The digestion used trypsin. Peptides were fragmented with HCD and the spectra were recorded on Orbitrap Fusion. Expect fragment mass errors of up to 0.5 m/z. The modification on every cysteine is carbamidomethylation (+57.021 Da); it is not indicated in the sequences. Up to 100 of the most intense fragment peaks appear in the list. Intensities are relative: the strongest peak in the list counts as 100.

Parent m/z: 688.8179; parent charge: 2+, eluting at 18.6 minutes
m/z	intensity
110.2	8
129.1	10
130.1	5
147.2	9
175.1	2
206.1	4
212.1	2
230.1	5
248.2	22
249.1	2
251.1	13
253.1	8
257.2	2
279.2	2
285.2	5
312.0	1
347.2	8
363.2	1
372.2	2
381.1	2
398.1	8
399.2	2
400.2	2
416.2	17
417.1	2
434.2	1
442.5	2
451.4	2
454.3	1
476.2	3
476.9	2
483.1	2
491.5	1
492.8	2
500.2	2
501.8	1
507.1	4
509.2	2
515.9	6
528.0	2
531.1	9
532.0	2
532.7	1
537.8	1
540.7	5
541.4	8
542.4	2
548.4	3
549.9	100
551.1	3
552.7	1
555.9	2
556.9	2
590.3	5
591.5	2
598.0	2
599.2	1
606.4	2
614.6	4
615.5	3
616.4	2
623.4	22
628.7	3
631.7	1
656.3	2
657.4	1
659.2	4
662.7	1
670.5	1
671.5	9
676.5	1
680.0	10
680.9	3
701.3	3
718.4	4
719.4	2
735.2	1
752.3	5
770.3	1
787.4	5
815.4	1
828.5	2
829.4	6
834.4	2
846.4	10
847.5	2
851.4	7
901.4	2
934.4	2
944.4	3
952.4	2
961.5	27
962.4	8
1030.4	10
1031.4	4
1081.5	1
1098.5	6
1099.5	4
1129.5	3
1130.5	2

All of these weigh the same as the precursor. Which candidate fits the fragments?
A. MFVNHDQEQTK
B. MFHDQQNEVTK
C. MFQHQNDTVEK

The answer is B.

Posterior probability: 0.99
What each peak is:
m/z 110.2: immonium H
m/z 129.1: y1-H2O
m/z 147.2: y1
m/z 230.1: y2-H2O
m/z 248.2: y2
m/z 251.1: a2
m/z 347.2: y3
m/z 398.1: b3-H2O
m/z 399.2: b3-H2O M+1
m/z 416.2: b3
m/z 417.1: b3 M+1
m/z 476.2: y4
m/z 531.1: b4
m/z 532.0: b4 M+1
m/z 549.9: y9^2+
m/z 590.3: y5
m/z 591.5: y5 M+1
m/z 623.4: y10^2+
m/z 659.2: b5
m/z 680.0: prec-H2O^2+
m/z 701.3: y6-NH3
m/z 718.4: y6
m/z 719.4: y6 M+1
m/z 787.4: b6
m/z 828.5: y7-H2O
m/z 829.4: y7-NH3
m/z 846.4: y7
m/z 847.5: y7 M+1
m/z 901.4: b7
m/z 944.4: y8-NH3
m/z 961.5: y8
m/z 962.4: y8 M+1
m/z 1030.4: b8
m/z 1031.4: b8 M+1
m/z 1098.5: y9
m/z 1099.5: y9 M+1
m/z 1129.5: b9
m/z 1130.5: b9 M+1